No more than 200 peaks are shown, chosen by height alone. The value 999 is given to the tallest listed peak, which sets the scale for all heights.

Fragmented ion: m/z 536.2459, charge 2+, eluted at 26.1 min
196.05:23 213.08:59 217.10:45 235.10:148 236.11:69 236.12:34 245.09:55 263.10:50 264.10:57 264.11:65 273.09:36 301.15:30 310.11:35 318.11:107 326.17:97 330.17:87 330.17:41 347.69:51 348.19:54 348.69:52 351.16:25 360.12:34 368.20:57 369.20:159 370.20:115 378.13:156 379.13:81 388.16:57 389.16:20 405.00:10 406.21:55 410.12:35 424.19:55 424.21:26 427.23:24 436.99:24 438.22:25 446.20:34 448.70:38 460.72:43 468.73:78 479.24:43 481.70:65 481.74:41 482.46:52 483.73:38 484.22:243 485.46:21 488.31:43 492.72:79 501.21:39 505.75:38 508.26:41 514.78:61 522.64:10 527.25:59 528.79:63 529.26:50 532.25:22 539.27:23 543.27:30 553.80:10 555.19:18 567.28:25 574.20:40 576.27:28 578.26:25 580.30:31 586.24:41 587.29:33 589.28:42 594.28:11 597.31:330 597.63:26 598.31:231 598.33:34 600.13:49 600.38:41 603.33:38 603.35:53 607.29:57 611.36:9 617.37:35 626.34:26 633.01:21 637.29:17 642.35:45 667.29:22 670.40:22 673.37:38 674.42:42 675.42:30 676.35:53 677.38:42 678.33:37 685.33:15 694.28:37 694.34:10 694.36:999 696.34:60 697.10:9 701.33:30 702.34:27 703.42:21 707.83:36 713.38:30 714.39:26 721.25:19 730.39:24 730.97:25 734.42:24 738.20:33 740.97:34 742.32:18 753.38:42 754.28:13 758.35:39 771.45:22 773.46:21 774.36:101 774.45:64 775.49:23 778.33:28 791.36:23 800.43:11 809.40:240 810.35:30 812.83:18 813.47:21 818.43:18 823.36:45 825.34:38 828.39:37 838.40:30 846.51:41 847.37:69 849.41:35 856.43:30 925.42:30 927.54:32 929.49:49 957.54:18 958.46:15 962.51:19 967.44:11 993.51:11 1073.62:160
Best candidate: DFDPLDGHR - 0.99
Theoretical neutral mass: 1070.4781 Da
Matched intensity: 37%
Bond coverage: 5 of 8
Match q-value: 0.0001
Protein match: aspartate transaminase (BruAb1_0922, Q57DJ8)
Location: 350-358
Organism: Brucella abortus
Peak labels:
- y3, 369.20
- y4, 484.22
- y5, 597.31
- y6, 694.36
- y6^2, 347.69
- y7, 809.40
- b3, 378.13
- y6-18, 676.35
- b3-18, 360.12
- b7-18, 742.32
- a2, 235.10
- int. DGH, 310.11
- int. DPL, 326.17
- b3 isotope, 379.13
- y5 isotope, 598.31

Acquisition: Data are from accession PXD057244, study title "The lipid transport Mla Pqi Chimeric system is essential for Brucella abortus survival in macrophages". Sample: Brucella abortus. Sample details: material: cell lysate; extract: Strep-tag affinity pull-down of MpcA (MagStrep XT beads). Enzymatic digestion was performed using trypsin. The mass spectrometer was timsTOF Pro.